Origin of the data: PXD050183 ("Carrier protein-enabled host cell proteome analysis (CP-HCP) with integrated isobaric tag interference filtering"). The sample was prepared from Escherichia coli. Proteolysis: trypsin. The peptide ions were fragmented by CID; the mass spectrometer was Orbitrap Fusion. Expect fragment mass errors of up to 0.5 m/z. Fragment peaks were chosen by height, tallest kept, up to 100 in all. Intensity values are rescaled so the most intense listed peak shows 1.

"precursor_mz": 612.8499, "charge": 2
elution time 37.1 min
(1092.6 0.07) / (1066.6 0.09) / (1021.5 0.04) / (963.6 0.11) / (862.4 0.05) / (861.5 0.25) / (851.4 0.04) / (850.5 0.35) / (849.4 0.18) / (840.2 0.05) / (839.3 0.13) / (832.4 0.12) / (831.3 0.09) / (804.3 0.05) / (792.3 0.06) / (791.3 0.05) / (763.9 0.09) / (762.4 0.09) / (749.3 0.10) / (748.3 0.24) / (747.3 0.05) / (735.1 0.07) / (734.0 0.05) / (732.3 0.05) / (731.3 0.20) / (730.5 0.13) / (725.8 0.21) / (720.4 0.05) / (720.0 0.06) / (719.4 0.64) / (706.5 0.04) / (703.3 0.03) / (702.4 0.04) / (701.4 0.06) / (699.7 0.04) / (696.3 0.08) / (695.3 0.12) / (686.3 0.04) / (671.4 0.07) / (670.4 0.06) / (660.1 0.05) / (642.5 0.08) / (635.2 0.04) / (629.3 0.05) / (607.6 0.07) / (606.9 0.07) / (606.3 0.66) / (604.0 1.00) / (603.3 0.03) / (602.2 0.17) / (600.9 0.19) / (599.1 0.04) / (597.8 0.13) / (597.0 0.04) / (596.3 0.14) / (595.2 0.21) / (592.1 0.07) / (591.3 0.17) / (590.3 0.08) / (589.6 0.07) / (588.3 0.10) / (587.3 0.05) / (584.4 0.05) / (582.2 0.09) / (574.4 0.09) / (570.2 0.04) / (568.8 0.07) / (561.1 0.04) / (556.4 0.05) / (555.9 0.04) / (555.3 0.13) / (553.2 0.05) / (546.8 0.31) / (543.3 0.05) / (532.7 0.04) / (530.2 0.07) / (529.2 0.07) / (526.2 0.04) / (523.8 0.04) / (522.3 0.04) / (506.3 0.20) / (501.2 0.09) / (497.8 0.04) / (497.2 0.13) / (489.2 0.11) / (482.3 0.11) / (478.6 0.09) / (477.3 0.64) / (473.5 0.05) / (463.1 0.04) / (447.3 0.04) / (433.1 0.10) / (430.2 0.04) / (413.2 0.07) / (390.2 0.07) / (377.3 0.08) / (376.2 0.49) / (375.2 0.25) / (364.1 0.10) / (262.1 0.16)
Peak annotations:
376.2 → y(1) +K(tmt)
477.3 → y(2) +T
606.3 → y(3) +E
719.4 → y(4) +L
850.5 → y(5) +M
963.6 → y(6) +L
482.3 → y(6)++
262.1 → b(2) +FN
375.2 → b(3) +L
506.3 → b(4) +M
748.3 → b(6) +LE
849.4 → b(7) +T
701.4 → y(4)-H2O
489.2 → b(4)-NH3
602.2 → b(5)-NH3
731.3 → b(6)-NH3
832.4 → b(7)-NH3
591.3 → a(5)
604.0 → parent-H2O++
377.3 → y(1) M+1
603.3 → b(5)-NH3 M+1
732.3 → b(6)-NH3 M+1
749.3 → b(6) M+1
851.4 → y(5) M+1
Plausible peptides: {"FNLMLETK(tmt)": "99%"}
Modified residues: a TMT 6/10/11-plex tag on K8; Calculated monoisotopic mass: 1223.6787 Da; Intensity explained: 51%; Organism: Escherichia coli; Residues whose order the peaks leave open: F1-N2